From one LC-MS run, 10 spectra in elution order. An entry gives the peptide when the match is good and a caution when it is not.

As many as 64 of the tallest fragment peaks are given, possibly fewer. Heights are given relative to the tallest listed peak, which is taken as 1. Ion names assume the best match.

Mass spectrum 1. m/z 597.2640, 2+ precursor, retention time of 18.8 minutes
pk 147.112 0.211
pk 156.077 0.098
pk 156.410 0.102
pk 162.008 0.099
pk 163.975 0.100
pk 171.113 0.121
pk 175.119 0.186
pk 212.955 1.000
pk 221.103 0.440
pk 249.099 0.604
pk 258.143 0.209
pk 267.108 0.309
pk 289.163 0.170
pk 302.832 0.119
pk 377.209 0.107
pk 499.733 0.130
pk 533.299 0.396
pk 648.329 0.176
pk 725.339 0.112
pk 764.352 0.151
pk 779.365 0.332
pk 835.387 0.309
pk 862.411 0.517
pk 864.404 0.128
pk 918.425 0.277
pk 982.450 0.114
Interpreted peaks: nothing assigned
Best candidate: no reliable match

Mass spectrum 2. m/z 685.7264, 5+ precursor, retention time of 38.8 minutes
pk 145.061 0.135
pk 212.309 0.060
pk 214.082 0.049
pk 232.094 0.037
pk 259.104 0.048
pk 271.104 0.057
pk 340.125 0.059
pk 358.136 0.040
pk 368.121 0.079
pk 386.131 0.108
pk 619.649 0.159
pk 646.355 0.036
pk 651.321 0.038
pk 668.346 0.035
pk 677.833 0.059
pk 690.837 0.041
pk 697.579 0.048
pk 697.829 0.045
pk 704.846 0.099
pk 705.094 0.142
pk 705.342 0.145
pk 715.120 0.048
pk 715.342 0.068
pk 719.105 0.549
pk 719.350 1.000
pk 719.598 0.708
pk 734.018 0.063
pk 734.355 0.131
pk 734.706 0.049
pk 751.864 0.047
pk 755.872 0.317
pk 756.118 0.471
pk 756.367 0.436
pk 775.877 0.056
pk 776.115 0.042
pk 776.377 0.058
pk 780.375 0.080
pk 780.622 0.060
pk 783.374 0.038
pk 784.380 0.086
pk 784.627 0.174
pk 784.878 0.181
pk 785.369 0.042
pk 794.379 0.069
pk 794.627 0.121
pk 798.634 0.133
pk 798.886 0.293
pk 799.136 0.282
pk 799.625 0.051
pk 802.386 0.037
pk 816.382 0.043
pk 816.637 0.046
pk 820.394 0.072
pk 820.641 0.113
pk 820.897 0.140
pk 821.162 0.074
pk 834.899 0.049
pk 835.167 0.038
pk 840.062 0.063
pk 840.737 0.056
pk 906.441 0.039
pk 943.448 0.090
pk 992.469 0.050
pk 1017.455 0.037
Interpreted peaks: nothing assigned
Best candidate: no confident match

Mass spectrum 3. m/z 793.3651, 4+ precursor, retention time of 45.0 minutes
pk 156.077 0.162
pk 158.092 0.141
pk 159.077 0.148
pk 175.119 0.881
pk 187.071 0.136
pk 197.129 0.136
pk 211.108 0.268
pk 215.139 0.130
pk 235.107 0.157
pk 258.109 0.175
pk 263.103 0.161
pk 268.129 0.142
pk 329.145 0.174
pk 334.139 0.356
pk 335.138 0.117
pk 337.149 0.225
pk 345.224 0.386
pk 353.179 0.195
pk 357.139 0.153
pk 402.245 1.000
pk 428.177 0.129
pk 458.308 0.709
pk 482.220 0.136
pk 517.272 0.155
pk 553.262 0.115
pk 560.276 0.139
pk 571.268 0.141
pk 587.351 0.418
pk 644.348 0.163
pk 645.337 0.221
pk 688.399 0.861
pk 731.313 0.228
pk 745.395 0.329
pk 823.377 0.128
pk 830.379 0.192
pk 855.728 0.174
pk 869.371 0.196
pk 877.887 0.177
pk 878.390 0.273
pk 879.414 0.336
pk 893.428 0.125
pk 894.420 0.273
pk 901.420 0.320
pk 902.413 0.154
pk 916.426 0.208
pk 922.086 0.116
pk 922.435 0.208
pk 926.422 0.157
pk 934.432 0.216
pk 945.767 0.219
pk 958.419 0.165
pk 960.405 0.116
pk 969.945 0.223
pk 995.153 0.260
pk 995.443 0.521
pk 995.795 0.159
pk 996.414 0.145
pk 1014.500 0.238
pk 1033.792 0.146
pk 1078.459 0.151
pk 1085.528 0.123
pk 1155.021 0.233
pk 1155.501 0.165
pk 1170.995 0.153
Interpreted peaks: nothing assigned
Best candidate: not identified

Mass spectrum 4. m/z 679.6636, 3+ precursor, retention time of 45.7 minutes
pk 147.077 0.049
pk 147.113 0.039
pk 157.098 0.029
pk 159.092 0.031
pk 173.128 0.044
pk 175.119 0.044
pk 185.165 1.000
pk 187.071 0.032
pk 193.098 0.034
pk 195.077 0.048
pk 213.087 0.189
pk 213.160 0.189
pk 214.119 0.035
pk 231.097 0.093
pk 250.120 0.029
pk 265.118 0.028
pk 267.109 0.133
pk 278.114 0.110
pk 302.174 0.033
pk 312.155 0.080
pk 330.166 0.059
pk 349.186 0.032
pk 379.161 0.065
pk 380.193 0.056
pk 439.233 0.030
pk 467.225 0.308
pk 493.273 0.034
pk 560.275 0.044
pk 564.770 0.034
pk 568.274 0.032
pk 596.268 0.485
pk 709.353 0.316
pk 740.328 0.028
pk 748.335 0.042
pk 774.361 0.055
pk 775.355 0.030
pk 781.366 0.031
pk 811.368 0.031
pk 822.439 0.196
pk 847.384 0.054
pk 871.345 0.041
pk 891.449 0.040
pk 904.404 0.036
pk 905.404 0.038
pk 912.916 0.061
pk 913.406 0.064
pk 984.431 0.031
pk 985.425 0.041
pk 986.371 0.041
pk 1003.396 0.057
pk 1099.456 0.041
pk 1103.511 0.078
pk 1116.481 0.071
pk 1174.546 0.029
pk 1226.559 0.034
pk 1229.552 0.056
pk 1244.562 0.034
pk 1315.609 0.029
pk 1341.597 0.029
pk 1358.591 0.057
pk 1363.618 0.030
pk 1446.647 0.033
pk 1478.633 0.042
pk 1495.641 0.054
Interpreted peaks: nothing assigned
Best candidate: none found

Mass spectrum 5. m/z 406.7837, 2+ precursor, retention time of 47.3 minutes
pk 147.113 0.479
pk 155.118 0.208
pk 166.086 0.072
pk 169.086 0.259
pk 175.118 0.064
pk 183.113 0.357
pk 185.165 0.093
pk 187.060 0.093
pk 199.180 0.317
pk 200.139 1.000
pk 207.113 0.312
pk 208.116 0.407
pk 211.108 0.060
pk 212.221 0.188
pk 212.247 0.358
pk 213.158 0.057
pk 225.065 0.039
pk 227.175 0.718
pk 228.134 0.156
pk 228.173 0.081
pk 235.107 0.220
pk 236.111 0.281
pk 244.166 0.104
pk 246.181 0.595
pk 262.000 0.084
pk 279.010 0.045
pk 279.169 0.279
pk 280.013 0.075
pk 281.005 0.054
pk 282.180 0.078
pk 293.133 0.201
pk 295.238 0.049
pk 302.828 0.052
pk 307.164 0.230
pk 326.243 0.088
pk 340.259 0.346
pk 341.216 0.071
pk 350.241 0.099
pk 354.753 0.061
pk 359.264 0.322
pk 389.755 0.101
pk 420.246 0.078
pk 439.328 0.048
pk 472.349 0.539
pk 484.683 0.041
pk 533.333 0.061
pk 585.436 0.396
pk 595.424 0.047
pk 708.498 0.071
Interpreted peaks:
147.11	y1
246.18	y2
359.26	y3
472.35	y4
585.44	y5
228.13	b2
341.22	b3
211.11	b2-17
200.14	a2
326.24	int LLV
340.26	int LIL
439.33	int ILLV
Best candidate: NLILLVK [likely]

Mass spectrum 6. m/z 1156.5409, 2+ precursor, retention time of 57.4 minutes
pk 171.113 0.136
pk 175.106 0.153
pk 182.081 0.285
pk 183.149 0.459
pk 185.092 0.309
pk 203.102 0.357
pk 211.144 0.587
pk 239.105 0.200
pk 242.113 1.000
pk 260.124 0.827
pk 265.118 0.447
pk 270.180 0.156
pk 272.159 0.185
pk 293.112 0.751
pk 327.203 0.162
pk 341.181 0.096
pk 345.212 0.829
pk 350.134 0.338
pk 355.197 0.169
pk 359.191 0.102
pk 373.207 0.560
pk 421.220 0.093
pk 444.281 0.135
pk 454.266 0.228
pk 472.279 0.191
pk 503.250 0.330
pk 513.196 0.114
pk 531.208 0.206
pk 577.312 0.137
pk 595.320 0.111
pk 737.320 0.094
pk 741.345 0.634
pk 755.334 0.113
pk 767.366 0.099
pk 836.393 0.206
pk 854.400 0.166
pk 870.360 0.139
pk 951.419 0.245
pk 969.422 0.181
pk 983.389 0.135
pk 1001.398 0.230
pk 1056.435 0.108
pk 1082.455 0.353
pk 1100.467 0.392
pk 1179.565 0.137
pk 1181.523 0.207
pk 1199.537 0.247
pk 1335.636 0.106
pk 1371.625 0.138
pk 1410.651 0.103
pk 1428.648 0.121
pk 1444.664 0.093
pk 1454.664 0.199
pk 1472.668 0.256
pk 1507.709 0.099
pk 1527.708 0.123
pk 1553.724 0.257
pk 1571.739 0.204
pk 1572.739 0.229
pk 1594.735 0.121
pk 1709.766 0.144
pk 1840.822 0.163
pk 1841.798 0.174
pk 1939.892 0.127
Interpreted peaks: nothing assigned
Best candidate: no reliable match

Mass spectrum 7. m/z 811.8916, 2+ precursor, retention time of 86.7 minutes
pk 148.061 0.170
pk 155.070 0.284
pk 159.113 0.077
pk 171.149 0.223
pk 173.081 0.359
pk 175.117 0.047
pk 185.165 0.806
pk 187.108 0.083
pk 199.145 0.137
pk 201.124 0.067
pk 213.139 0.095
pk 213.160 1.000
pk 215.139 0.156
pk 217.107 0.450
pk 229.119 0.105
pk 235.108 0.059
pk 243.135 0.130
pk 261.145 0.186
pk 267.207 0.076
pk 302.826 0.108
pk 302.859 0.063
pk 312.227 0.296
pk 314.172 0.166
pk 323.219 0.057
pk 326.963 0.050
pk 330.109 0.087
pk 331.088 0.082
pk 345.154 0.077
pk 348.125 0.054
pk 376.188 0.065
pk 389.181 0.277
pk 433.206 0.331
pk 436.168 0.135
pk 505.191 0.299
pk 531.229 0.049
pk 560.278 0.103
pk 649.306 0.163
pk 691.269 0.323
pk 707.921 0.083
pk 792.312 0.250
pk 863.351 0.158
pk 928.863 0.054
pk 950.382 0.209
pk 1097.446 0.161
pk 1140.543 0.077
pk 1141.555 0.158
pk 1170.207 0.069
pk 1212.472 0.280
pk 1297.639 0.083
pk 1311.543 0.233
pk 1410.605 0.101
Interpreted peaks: nothing assigned
Best candidate: no confident match

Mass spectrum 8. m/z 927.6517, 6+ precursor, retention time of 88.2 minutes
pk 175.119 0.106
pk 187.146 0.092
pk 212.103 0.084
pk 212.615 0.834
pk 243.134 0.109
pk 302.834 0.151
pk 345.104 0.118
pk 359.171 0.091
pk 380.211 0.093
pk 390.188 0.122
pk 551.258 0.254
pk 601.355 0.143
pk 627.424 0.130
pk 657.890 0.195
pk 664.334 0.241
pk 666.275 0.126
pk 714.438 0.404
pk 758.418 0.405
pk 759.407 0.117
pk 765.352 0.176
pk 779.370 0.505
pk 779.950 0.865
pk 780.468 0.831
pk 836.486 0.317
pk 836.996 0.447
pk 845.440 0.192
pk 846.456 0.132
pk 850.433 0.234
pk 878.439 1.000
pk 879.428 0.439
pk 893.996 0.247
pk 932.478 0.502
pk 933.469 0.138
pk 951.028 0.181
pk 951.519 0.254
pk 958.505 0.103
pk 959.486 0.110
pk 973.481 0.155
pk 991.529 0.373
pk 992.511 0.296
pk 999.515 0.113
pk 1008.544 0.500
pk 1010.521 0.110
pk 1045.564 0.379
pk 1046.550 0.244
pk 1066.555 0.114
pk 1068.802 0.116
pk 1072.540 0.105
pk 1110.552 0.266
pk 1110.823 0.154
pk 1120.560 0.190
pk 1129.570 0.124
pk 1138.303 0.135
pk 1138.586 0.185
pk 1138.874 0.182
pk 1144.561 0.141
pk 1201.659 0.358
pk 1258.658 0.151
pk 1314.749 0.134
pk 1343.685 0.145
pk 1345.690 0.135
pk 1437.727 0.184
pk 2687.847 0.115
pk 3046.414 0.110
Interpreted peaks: nothing assigned
Best candidate: none found

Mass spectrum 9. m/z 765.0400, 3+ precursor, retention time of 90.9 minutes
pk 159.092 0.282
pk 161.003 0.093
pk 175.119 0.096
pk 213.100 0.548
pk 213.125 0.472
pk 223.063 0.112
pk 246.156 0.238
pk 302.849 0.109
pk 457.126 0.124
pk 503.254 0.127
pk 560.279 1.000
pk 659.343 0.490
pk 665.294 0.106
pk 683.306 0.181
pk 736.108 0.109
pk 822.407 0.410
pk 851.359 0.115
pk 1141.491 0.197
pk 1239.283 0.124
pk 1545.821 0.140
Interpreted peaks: nothing assigned
Best candidate: no peptide assigned

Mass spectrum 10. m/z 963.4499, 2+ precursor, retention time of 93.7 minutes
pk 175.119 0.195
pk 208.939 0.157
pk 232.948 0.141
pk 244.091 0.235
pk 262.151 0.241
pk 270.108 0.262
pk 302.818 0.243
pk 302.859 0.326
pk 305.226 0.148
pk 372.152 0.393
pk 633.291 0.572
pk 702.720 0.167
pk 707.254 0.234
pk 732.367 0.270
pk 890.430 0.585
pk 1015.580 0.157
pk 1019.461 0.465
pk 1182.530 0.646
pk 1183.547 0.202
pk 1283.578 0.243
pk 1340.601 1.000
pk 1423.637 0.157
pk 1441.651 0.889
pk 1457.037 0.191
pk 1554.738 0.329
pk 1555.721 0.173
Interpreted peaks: nothing assigned
Best candidate: unassigned

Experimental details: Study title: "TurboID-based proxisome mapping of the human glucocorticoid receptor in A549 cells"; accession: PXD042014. Sample from Homo sapiens. The sample: strain: A549; material: cells; extract: streptavidin pull-down of biotinylated proteins. Peptides were generated by digestion with trypsin. Fragment spectra were generated by HCD and measured on Q Exactive HF.